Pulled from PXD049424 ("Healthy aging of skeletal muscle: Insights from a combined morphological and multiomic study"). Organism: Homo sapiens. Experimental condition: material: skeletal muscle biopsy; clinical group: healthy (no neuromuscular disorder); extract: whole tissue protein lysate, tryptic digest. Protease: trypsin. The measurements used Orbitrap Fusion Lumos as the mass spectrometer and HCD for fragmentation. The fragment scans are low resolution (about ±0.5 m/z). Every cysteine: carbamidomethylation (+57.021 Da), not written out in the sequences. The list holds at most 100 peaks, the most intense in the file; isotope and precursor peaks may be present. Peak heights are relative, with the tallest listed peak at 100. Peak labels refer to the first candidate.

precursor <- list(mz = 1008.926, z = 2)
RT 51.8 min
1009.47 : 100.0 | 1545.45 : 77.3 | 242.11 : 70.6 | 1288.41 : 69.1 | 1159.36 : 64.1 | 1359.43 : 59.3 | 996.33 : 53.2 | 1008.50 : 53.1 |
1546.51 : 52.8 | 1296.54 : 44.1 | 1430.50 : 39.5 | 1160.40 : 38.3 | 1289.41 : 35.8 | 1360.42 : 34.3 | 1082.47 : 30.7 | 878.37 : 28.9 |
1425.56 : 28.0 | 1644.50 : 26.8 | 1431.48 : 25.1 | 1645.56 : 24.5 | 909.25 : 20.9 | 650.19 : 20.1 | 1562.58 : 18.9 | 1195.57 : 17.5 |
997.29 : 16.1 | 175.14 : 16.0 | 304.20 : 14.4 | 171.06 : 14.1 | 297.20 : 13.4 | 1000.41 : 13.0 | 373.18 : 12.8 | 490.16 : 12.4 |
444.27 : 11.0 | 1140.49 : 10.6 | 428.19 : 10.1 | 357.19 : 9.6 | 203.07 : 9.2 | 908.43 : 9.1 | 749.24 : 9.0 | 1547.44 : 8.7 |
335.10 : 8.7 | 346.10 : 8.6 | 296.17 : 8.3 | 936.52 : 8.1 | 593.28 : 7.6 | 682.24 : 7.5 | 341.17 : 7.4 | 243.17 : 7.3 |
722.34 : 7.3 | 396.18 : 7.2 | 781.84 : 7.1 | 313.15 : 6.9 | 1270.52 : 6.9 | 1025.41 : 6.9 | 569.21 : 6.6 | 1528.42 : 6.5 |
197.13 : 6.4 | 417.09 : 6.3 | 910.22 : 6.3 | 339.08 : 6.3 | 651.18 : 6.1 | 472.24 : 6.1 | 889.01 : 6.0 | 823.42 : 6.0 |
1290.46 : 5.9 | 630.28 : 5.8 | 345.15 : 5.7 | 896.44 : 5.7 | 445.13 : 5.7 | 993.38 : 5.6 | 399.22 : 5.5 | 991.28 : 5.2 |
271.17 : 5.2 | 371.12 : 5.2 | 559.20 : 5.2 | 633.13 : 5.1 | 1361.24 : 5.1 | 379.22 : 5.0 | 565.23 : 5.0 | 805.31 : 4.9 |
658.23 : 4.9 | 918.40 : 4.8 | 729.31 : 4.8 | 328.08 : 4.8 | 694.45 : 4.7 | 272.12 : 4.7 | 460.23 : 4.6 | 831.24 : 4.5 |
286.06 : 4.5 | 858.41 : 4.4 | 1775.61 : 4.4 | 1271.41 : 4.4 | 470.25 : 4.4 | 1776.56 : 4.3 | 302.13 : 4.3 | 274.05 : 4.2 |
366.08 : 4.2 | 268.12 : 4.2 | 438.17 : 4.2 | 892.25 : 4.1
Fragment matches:
  171.06 b2
  175.14 y1
  242.11 b3
  286.06 y2-H2O
  304.20 y2
  345.15 a4
  373.18 b4
  444.27 a5
  472.24 b5
  490.16 y4
  559.20 a6
  569.21 b6-H2O
  630.28 a7
  633.13 y5-NH3
  650.19 y5
  651.18 y5+i
  658.23 b7
  729.31 b8
  749.24 y6
  858.41 b9
  892.25 y7-NH3
  909.25 y7
  910.22 y7+i
  993.38 a10
  996.33 y8
  997.29 y8+i
  1159.36 y9
  1160.40 y9+i
  1288.41 y10
  1289.41 y10+i
  1359.43 y11
  1360.42 y11+i
  1430.50 y12
  1431.48 y12+i
  1528.42 y13-NH3
  1545.45 y13
  1546.51 y13+i
  1644.50 y14
  1645.56 y14+i
  1775.61 y15
  1776.56 y15+i
Proposed sequence: GLAMVDAAEYSCVCGEER, 0.99
Chemical formula: C81H129N23O31S3
Theoretical neutral mass: 2015.8387 Da
Matched intensity: 58%
Source protein: Obscurin (OBSCN, Q5VST9)
Protein positions: 3333-3350
Organism: Homo sapiens
Precursor neutral mass: 2015.837 Da
Residues whose order the peaks leave open: G1-L2, G15-E16